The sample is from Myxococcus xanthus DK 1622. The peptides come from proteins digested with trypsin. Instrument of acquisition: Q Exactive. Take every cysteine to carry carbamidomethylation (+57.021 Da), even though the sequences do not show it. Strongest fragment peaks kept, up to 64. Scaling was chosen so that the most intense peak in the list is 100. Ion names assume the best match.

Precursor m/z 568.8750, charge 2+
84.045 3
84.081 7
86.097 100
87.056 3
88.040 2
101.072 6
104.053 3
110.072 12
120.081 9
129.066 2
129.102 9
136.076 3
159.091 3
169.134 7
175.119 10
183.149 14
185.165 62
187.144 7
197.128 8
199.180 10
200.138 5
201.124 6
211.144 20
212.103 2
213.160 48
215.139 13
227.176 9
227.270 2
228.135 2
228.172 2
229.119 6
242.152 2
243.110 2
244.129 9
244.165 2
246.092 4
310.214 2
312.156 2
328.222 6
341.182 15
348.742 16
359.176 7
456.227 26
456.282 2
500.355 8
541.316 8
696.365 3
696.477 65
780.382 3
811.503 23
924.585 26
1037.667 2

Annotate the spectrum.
{"175.12": "y(1)", "500.36": "y(4)", "696.48": "y(6)", "348.74": "y(6)++", "811.50": "y(7)", "924.59": "y(8)", "1037.67": "y(9)", "213.16": "b(2)", "185.17": "a(2)", "169.13": "int PV-CO", "197.13": "int PV", "199.18": "int LI-CO", "201.12": "int ID-CO", "227.18": "int LI", "229.12": "int ID", "310.21": "int PVL", "312.16": "int DPV", "86.10": "imm(L/I)", "88.04": "imm(D)"}

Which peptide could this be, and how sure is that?
#1 VLIDPVLVLR - 0.99

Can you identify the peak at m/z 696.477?
That peak, m/z 696.477, is y(6): the last 6 residues (PVLVLR), charge 1+.